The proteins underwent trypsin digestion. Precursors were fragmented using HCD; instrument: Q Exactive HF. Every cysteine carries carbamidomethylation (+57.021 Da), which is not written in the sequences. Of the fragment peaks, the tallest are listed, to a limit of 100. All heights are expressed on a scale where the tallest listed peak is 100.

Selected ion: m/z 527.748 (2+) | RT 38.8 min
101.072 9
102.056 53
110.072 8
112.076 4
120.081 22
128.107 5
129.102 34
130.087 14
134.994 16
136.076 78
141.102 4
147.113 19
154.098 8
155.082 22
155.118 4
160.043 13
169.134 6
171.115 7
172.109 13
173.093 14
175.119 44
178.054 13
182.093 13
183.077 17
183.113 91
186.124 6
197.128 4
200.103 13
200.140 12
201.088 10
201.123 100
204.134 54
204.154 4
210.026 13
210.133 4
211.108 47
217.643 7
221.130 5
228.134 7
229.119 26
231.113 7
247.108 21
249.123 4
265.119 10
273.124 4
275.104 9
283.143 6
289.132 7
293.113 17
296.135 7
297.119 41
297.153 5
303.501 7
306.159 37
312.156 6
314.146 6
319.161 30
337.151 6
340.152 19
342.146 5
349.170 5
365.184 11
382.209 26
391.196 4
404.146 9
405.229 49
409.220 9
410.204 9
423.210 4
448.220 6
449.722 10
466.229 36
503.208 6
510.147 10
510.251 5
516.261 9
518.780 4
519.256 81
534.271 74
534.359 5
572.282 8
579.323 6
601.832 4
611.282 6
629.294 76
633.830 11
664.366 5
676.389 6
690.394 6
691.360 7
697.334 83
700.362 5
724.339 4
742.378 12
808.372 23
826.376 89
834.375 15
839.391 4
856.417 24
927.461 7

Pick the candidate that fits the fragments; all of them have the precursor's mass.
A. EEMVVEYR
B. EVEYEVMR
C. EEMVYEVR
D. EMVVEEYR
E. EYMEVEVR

(B)

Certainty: 0.99
Explained peaks: 201.123 is a2, 826.376 is y6, 697.334 is y5, 136.076 is imm Y, 534.271 is y4, 102.056 is a1, 405.229 is y3, 211.108 is b2-H2O, 175.119 is y1, 306.159 is y2, 229.119 is b2, 808.372 is y6-H2O, 340.152 is b3-H2O, 293.113 is internal EY, 265.119 is internal EY-CO, 516.261 is y4-H2O, 275.104 is internal EY-H2O, 289.132 is y2-NH3, 349.170 is y5(2+)